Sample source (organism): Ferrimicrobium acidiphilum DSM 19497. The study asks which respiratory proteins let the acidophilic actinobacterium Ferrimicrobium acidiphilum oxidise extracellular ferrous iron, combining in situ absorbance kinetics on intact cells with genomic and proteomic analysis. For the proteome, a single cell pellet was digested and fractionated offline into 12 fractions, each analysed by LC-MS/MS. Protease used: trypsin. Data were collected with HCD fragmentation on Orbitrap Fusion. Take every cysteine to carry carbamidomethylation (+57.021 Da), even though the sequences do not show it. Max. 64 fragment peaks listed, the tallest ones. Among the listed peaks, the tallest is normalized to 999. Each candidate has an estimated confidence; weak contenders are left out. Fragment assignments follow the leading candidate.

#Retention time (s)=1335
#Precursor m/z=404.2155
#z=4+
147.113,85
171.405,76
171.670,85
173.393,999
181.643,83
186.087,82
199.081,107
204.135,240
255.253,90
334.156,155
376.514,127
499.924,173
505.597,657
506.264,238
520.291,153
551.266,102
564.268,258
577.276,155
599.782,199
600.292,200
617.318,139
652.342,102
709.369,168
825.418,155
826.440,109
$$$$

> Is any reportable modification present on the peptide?
No modification to report.

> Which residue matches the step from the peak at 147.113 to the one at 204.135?
Subtraction gives 57.022, which matches the residue mass of glycine (G) (57.021).

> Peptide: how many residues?
Peptide length = 15 residues.

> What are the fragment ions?
147.113: y1+, 204.135: y2+, 617.318: y6+, 825.418: y8+, 652.342: y12++, 709.369: y13++, 505.597: y14+++, 600.292: y6-NH3+, 577.276: internal-PNDHL

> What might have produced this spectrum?
VPNDHLLAHNDALGK
Probability correct: 99%

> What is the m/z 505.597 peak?
It is y14+++ at m/z 505.597: the last 14 residues (PNDHLLAHNDALGK), charge 3+.

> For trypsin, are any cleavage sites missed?
There are none.

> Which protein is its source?
Acyl-CoA dehydrogenase (mmgC5, A0A0D8FRJ7), residues 228 to 242.

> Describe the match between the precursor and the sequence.
From the calculated m/z, 404.2153, an error of +0.5 ppm follows.